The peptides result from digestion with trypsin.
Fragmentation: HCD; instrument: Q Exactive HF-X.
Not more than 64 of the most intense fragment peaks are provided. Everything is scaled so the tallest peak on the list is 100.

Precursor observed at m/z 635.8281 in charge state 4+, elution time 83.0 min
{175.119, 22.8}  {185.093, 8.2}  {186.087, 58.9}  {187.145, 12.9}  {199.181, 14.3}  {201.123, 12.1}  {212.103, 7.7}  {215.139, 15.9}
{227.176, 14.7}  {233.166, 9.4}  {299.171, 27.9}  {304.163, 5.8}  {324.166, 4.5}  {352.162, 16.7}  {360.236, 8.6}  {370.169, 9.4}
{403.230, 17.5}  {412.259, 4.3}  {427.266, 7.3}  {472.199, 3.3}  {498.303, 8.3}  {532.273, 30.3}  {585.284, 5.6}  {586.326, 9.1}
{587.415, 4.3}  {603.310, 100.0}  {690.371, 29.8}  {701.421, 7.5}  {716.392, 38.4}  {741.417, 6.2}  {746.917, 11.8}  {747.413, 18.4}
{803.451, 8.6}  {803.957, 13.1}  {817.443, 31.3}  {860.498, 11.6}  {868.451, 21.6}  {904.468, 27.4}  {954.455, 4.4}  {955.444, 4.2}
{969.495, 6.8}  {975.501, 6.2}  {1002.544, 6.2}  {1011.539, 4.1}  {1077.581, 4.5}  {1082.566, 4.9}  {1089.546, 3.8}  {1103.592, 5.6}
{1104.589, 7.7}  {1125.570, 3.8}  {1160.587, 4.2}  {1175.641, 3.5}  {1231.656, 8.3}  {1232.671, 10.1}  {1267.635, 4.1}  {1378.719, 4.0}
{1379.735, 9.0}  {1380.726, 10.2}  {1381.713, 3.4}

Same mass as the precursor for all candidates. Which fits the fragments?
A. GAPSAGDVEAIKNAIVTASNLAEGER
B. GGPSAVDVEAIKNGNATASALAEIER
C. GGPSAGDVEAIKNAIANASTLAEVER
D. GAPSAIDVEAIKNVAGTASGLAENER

Pick C, GGPSAGDVEAIKNAIANASTLAEVER. Number of matched b and y ions: 4 for A, 4 for B, 18 for C and 3 for D.

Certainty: very strong, 99%
Matched peaks:
m/z 175.119: y(1)
m/z 304.163: y(2)
m/z 403.230: y(3)
m/z 532.273: y(4)
m/z 603.310: y(5)
m/z 716.392: y(6)
m/z 817.443: y(7)
m/z 904.468: y(8)
m/z 975.501: y(9)
m/z 1089.546: y(10)
m/z 1160.587: y(11)
m/z 212.103: b(3)
m/z 370.169: b(5)
m/z 954.455: b(11)
m/z 1082.566: b(12)
m/z 1267.635: b(14)
m/z 1380.726: b(15)
m/z 969.495: b(21)(2+)
m/z 352.162: b(5)-H2O
m/z 185.093: PS internal
m/z 186.087: NA internal
m/z 187.145: TL-CO internal
m/z 215.139: TL internal
m/z 299.171: NAI internal
m/z 427.266: AIKN internal